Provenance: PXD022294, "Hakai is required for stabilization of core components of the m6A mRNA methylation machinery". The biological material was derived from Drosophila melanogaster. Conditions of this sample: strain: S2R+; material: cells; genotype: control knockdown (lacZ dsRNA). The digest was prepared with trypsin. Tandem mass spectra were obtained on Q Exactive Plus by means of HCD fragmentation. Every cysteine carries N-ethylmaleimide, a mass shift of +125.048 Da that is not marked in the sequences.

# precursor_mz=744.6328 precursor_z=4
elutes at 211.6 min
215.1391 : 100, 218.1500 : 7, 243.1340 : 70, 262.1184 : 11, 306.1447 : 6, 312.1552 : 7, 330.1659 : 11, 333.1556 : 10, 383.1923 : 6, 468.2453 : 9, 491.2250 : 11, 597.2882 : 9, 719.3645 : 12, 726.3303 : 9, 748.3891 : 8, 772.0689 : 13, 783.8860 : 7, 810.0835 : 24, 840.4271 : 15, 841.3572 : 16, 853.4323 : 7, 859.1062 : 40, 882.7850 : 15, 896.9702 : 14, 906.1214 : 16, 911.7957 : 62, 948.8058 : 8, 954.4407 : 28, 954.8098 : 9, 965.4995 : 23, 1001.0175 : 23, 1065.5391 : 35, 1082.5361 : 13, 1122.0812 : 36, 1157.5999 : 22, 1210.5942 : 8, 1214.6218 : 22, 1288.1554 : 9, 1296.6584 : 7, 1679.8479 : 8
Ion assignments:
218.1500 y2+
468.2453 y4+
597.2882 y5+
726.3303 y6+
841.3572 y7+
954.4407 y8+
1082.5361 y9+
1210.5942 y10+
719.3645 y12++
783.8860 y13++
1679.8479 y14+
840.4271 y14++
896.9702 y15++
965.4995 y16++
1001.0175 y17++
1065.5391 y18++
1122.0812 y19++
748.3891 y19+++
1157.5999 y20++
772.0689 y20+++
1214.6218 y21++
810.0835 y21+++
1288.1554 y22++
859.1062 y22+++
882.7850 y23+++
911.7957 y24+++
954.8098 y25+++
243.1340 b2+
330.1659 b3+
1296.6584 b12+
312.1552 b3-H2O+
383.1923 b4-H2O+
215.1391 a2+
262.1184 internal FN
306.1447 internal SAF
333.1556 internal AFN
Peptide: LESAFNALEAHIIEVQQKLDEESYAK (very strong)
Modifications: none | Calculated mass: 2974.4924 Da | Mass error: +3.3 ppm | Explained intensity: 95% | Protein's organism: Drosophila melanogaster | Precursor neutral mass: 2974.502 Da | Residues the ladder does not order: V15-Q16, S23-Y24, A25-K26